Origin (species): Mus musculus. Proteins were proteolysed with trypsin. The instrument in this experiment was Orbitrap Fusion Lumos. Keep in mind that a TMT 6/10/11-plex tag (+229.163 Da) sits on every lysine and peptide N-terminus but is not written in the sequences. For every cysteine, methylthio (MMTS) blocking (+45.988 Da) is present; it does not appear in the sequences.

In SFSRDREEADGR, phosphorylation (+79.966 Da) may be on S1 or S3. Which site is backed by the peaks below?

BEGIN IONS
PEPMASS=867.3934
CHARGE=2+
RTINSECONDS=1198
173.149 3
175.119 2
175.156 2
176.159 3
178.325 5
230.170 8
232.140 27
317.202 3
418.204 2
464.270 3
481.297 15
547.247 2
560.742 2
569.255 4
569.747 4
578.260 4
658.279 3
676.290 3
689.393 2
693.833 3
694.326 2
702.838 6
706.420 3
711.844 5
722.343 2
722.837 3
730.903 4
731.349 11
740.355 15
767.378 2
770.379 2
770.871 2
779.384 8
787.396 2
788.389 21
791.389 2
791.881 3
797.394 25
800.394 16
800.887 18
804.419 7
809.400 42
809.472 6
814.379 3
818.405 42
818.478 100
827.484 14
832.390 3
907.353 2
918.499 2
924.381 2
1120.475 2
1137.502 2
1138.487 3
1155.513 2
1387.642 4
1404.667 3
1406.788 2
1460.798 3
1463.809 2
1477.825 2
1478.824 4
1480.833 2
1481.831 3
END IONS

The site turns out to be S3: SFS[Phospho]RDREEADGR. Supporting ion data: b_1 at 317.202 and b_2 at 464.270. Fit: S3, not S1.

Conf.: 0.99
Assignments: y_1 = 175.119, cleaved tag = 230.170, y_2 = 232.140, b_1 = 317.202, y_4 = 418.204, b_2 = 464.270, y_5 = 547.247, y_6-H2O = 658.279, y_6 = 676.290, b_4-H3PO4 = 689.393, b_10-H3PO4++ = 702.838, b_11-H3PO4++ = 731.349, b_5-H3PO4 = 804.419, y_7-H2O = 814.379, precursor-H3PO4++ = 818.405, y_7 = 832.390, b_10-H3PO4 = 1404.667